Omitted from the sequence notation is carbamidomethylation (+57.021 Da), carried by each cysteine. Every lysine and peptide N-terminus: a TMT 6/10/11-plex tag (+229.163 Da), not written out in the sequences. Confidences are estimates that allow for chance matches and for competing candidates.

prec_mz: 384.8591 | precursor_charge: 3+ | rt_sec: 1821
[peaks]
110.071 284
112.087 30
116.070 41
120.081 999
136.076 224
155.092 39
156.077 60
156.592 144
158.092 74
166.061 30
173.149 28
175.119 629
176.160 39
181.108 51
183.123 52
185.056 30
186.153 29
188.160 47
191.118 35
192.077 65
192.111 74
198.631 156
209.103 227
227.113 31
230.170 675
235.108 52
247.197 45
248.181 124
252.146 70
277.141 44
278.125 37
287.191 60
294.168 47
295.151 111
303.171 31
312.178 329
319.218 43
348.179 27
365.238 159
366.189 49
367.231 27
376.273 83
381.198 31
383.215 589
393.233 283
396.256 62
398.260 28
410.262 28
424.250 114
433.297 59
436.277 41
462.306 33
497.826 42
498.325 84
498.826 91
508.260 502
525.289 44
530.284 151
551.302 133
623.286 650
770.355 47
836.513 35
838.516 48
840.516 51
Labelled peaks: 175.119 = y1 +R, 312.178 = y2 +H, 156.592 = y2^2, 383.215 = y3 +A, 192.111 = y3^2, 530.284 = y4 +F, 393.233 = b1 +Y, 508.260 = b2 +D, 623.286 = b3 +N(deam), 770.355 = b4 +F, 158.092 = y1-NH3, 294.168 = y2-H2O, 295.151 = y2-NH3, 366.189 = y3-NH3, 365.238 = a1, 181.108 = internal-AH-CO, 209.103 = internal-AH, 110.071 = imm(H), 112.087 = imm(R-NH3), 120.081 = imm(F), 136.076 = imm(Y), 230.170 = whole tag
Suggested sequence: YDN(deam)FAHR - firm
Monoisotopic mass: 1151.5563 Da
Bond coverage: 6 of 6
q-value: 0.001
Measured neutral mass: 1151.555 Da

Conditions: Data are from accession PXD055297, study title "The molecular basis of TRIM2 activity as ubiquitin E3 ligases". The study covers Homo sapiens and Mus musculus. Recorded for this sample: method: TMT isobaric labelling, high pH reversed-phase fractionation, nanoLC-MS/MS DDA; fraction: fraction 7. The protein sample was treated with trypsin for digestion. Fragmented using HCD.